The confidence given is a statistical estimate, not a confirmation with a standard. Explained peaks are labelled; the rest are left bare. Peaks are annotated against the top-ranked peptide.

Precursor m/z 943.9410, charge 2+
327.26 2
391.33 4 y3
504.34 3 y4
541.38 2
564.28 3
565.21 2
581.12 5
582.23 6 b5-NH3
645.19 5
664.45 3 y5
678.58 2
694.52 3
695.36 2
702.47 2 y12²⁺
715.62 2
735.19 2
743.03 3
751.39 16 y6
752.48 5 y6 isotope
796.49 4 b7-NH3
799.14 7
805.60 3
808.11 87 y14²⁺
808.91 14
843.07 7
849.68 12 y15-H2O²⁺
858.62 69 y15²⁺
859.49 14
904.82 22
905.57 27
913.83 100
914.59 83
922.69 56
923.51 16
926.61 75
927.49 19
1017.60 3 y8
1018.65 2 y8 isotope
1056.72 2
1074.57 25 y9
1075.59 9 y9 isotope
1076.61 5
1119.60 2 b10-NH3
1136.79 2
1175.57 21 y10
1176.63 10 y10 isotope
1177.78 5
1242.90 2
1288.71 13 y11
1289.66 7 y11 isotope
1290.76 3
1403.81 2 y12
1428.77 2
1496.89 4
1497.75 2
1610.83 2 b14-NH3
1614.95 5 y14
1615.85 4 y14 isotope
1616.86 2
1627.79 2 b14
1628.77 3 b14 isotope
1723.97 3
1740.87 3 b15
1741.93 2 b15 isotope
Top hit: [Carbamyl]-QTPNDLTGEHSC[Carbamidomethyl]IMLK
Probability: 0.65
Precursor neutral mass: 1885.867 Da

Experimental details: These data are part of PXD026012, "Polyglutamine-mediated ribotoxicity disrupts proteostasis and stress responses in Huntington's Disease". Species in the dataset: Homo sapiens and Mus musculus. The study asks how polyglutamine-expanded huntingtin disrupts translation, leading to ribosome pausing, collisions and eIF5A depletion in Huntington's disease models. Proteomics was done on isolated polysomes, including RNase-digested polysomes, and on detergent-resistant aggregate fractions from HD mouse brain and cultured cells. Sample details: method: CID, ion trap MS/MS peak list (MaxQuant). Digest: trypsin. Fragment m/z values are accurate only to about 0.5.